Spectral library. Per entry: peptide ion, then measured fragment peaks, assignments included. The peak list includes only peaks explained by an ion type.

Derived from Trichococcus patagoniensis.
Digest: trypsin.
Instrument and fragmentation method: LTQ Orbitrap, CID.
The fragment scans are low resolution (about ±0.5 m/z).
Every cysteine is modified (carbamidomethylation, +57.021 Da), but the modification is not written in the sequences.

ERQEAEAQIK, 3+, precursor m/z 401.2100
743.07|0.15 "b6"
614.02|0.11 "b5"
588.13|1.00 "y5"
471.55|0.11 "b8^2"
458.89|0.25 "y8^2 or y4"
394.44|0.34 "y7^2"
388.22|0.24 "y3"
307.86|0.35 "b5^2"
Assignment confidence: strong, 90%

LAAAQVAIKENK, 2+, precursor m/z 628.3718
1000.34|0.29 "y9"
929.43|0.46 "y8"
912.47|0.15 "y8-NH3"
866.61|0.19 "b9"
802.30|0.12 "y7 13C"
801.47|0.45 "y7"
738.20|0.27 "b8"
702.11|0.64 "y6"
618.95|1.00 "prec-H2O^2"
571.70|0.17 "y11^2"
554.23|0.29 "b6"
536.15|0.52 "y10^2 or b6-H2O"
518.24|0.21 "y4"
465.44|0.13 "y8^2"
261.06|0.31 "y2"
Assignment confidence: very strong, 99%